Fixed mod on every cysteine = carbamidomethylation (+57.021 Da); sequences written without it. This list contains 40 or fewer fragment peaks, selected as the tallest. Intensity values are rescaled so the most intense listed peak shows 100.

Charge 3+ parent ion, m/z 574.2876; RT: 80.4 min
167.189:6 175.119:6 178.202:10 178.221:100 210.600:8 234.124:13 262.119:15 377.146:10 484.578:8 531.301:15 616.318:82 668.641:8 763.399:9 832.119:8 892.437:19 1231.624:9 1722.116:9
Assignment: NFDIPK[GG]EMTGIWR 0.99
Monoisotopic mass: 1719.8403 Da | Bonds covered: 7 of 12 | Neutral mass: 1719.841 Da
Annotated peaks:
167.189 6 ?
175.119 6 y1
178.202 10 ?
178.221 100 ?
210.600 8 ?
234.124 13 a2
262.119 15 b2
377.146 10 b3
484.578 8 ?
531.301 15 y4
616.318 82 y9(2+)
668.641 8 ?
763.399 9 y6
832.119 8 ?
892.437 19 y7
1231.624 9 y9
1722.116 9 ?

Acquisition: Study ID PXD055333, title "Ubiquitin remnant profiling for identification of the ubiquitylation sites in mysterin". The sample under study is from Homo sapiens. The study maps ubiquitylation sites in the ubiquitin ligase mysterin by ubiquitin remnant (K-ε-GG) profiling. HEK293T cells transiently expressed FLAG-tagged wild-type mysterin or its RING finger, RZ finger, ATPase, or combined mutants, or an empty mock control, each in duplicate. Experimental condition: strain: HEK293T; material: cells; genotype: mysterin RING finger and RZ finger mutant (H4014N/H4509A) overexpression; extract: K-ε-GG ubiquitin remnant peptide enrichment. The protease used was trypsin. Instrument: Orbitrap Fusion Lumos; fragmentation: HCD.